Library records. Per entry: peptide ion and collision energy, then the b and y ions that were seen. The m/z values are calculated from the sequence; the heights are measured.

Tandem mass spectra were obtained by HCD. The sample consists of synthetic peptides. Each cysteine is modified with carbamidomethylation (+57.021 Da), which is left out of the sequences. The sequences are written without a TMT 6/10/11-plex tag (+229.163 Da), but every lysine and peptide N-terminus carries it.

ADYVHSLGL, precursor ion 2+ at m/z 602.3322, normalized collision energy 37
132.102	20	y1+
189.123	60	y2+
301.207	20	b1+
302.207	20	y3+
389.239	10	y4+
394.719	30	y7++
408.216	609	b5++
416.234	210	b2+
451.732	559	b6++
452.232	190	y8++
508.274	60	b7++
526.298	40	y5+
536.785	100	b8++
579.298	420	b3+
678.366	999	b4+
788.430	10	y7+
815.425	70	b5+
902.457	20	b6+

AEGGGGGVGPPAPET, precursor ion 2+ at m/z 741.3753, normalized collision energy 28
249.108	40	y2+
301.207	30	b1+
346.161	999	y3+
430.250	30	b2+
487.271	10	b3+
514.251	40	y5+
544.293	20	b4+
601.314	20	b5+
611.304	300	y6+
658.336	40	b6+
668.325	130	y7+
715.357	210	b7+
814.426	539	b8+
871.447	789	b9+
968.500	70	b10+
1065.553	30	b11+
1136.590	889	b12+

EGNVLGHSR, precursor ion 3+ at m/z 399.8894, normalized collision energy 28
175.119	50	y1+
200.109	100	y3++
228.619	100	y4++
262.151	80	y2+
285.161	100	y5++
334.696	10	y6++
359.213	20	b1+
399.210	100	y3+
416.234	80	b2+
456.231	999	y4+
530.277	799	b3+
569.315	310	y5+
629.346	519	b4+
742.430	20	b5+
799.451	20	b6+

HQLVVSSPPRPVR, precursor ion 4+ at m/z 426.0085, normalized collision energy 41
175.119	340	y1+
184.118	160	b1++
248.147	440	b2++
304.690	80	b3++
312.701	40	y5++
361.227	230	y6++
367.229	999	b1+
371.240	160	y3+
404.743	90	y7++
448.259	280	y8++
495.288	639	b2+
497.793	330	y9++
547.327	170	y10++
603.870	30	y11++
608.372	230	b3+
624.394	50	y5+
707.440	20	b4+
721.447	60	y6+
808.479	30	y7+
895.511	60	y8+
994.579	10	y9+

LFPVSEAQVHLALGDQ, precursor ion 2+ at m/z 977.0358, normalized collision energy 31
147.076	60	y1+
262.103	40	y2+
319.125	50	y3+
343.254	370	b1+
432.209	70	y4+
490.323	430	b2+
503.246	80	y5+
587.375	20	b3+
616.330	70	y6+
669.374	999	b10++
686.444	110	b4+
725.916	629	b11++
753.389	230	y7+
761.435	759	b12++
773.476	60	b5+
817.977	210	b13++
846.488	60	b14++
852.457	30	y8+
902.518	120	b6+
904.001	200	b15++
973.556	100	b7+
980.516	10	y9+
1051.553	20	y10+
1101.614	260	b8+
1180.596	10	y11+
1200.683	410	b9+
1267.628	10	y12+
1337.741	60	b10+
1450.826	20	b11+
1463.749	40	y14+
1610.817	20	y15+

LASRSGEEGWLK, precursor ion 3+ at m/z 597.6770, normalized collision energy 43
329.216	110	b4++
338.223	10	y3++
343.254	350	b1+
376.276	999	y1+
401.243	20	b6++
414.291	290	b2+
465.764	100	b7++
489.360	669	y2+
501.323	130	b3+
530.285	90	b8++
558.796	90	b9++
651.836	60	b10++
657.424	20	b4+
675.439	70	y3+
708.378	20	b11++
724.888	30	y11++
732.461	190	y4+
861.503	60	y5+
930.521	30	b7+
990.546	20	y6+
1047.567	20	y7+
1059.563	20	b8+
1116.585	50	b9+
1134.599	30	y8+

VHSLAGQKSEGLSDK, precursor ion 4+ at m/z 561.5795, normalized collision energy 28
233.652	114	b2++
277.168	386	b3++
289.671	136	y3++
329.239	23	b1+
333.710	431	b4++
346.213	23	y4++
369.229	500	b5++
376.276	318	y1+
397.740	136	b6++
427.268	500	b8+++
456.278	250	b9+++
461.769	182	b7++
466.298	159	b2+
482.761	45	y7++
483.949	45	y9+++
491.303	363	y2+
499.293	409	b10+++
502.956	45	y10+++
518.300	795	b11+++
526.635	68	y11+++
553.330	250	b3+
555.994	500	b12+++
564.330	45	y12+++
578.335	999	y3+
585.005	159	b13+++
623.347	68	b14+++
640.398	114	b8++
661.390	272	y8++
666.414	68	b4+
683.914	23	b9++
691.419	91	y4+
725.419	114	y9++
737.451	68	b5+
748.440	454	y5+
753.930	613	y10++
776.946	182	b11++
789.449	636	y11++
794.472	23	b6+
833.488	136	b12++
845.991	68	y12++
877.483	45	y6+
889.507	23	y13++
964.515	91	y7+

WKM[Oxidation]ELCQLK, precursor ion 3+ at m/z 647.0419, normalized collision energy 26
376.276	779	y1+
387.257	330	b2++
389.228	70	y4++
416.250	200	b1+
460.775	110	b3++
489.360	539	y2+
525.296	879	b4++
581.838	999	b5++
617.418	490	y3+
661.854	699	b6++
725.883	789	b7++
762.438	310	y8++
777.449	889	y4+
782.425	589	b8++
890.533	579	y5+
1019.576	110	y6+

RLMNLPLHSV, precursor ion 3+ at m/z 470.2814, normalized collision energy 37
118.086	40	y1+
193.639	20	b1++
205.118	120	y2+
315.702	10	b3++
342.177	60	y3+
372.723	190	b4++
429.265	529	b5++
477.791	999	b6++
534.333	869	b7++
552.314	20	y5+
602.863	10	b8++
744.439	50	b4+
857.523	110	b5+
1067.660	40	b7+

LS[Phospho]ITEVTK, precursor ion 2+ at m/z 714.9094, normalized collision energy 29
343.254	879	b1+
376.276	999	y1+
477.323	410	y2+
510.253	350	b2+
576.392	360	y3+
705.434	509	y4+
806.482	719	y5+
853.427	130	b5+
919.566	599	y6+
952.495	120	b6+

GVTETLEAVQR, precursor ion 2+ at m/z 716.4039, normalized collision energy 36
175.119	899	y1+
287.192	480	b1+
303.178	140	y2+
386.260	390	b2+
402.246	110	y3+
473.283	839	y4+
487.308	230	b3+
602.326	130	y5+
616.350	579	b4+
715.410	180	y6+
717.398	999	b5+
816.457	400	y7+
830.482	569	b6+
945.500	200	y8+
959.525	969	b7+
1030.562	829	b8+
1046.548	480	y9+
1129.630	260	b9+
1145.616	150	y10+
1257.689	230	b10+

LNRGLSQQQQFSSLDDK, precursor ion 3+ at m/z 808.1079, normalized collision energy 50
307.203	130	b3++
335.714	70	b4++
343.254	420	b1+
376.276	999	y1+
392.256	30	b5++
435.772	90	b6++
457.297	280	b2+
491.303	400	y2+
499.801	120	b7++
563.830	180	b8++
606.330	280	y3+
613.398	110	b3+
627.859	130	b9++
670.420	40	b4+
691.889	40	b10++
719.414	60	y4+
783.504	30	b5+
806.446	70	y5+
870.536	230	b6+
893.478	70	y6+
998.594	170	b7+
1040.546	40	y7+
1126.653	110	b8+
1254.712	40	b9+